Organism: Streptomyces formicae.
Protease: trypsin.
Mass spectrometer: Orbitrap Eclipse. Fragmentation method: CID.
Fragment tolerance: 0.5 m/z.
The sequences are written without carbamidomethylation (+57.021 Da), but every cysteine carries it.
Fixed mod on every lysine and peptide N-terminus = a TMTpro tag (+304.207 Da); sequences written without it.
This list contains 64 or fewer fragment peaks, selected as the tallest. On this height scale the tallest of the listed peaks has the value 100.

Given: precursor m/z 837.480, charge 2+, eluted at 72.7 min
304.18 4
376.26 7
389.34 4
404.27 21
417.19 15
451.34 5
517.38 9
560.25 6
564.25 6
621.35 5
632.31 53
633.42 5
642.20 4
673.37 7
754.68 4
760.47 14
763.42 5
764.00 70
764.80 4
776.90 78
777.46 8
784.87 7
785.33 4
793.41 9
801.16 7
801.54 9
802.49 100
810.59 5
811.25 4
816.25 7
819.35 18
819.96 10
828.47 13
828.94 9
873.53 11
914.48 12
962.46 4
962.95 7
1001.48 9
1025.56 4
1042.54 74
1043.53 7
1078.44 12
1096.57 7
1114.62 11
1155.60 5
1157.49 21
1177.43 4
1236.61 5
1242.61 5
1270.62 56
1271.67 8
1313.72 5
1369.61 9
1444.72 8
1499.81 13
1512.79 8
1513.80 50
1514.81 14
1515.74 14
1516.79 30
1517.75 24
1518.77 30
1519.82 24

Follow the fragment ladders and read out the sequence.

The precursor at m/z 837.480, charge 2+, has a neutral mass of 1672.945 Da.

y ladder as read from the C-terminus, with water plus a proton (19.018) as the base:
y2 304.18: +285.16 = a mass that would fit E + R, or V + W
y ion 560.25: +256.07 = maybe Q + Q
y ion 673.37: +113.12 = L/I
y ion 801.54: +128.17 = Q
y ion 914.48: +112.94 = L/I
y ion 1042.54: +128.06 = Q
y ion 1157.49: +114.95 = D
y ion 1270.62: +113.13 = L/I
Intact peptide (MH+) less the final y ion: 403.33 = V with the terminal +304.21

b series (read from the N-terminus; start 1.007, a proton):
b1 404.27: +403.26 = V with the terminal +304.21
b2 517.38: +113.11 = L/I
b3 632.31: +114.93 = D
b4 760.47: +128.16 = Q
b5 873.53: +113.06 = L/I
b6 1001.48: +127.95 = Q
b7 1114.62: +113.14 = L/I
b8 1242.61: +127.99 = Q
b9 1313.72: +71.11 = A
b ion 1499.81: +186.09 = a mass that would fit W, or A + D, or E + G, or S + V
Last b -> MH+ - H2O (whole peptide): 156.13 = R

Between the cleavages of b 1313.72 and y 304.18, by the precursor mass: 57.06 = G
Between the cleavages of b 1499.81 and y 304.18, by the precursor mass: 129.03 = E

The matching sequence is VLDQIQLQAGER, which has a calculated mass of 1672.943 Da. The mass differences alone cannot distinguish L from I.

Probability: 0.99
Annotated peaks: y9 = 1042.54; y11 = 1270.62; b3 = 632.31; b1 = 404.27; y10 = 1157.49; b4 = 760.47; b11 = 1499.81; precursor-H2O^2 = 828.47; y8 = 914.48; b5 = 873.53; b7 = 1114.62; b2 = 517.38; b6 = 1001.48; y7 = 801.54; y11 M+1 = 1271.67; b7-H2O = 1096.57; y6 = 673.37; y9 M+1 = 1043.53; a1 = 376.26; y5 = 560.25; b8 = 1242.61; b9 = 1313.72; b3 M+1 = 633.42; y9-NH3 = 1025.56; y2 = 304.18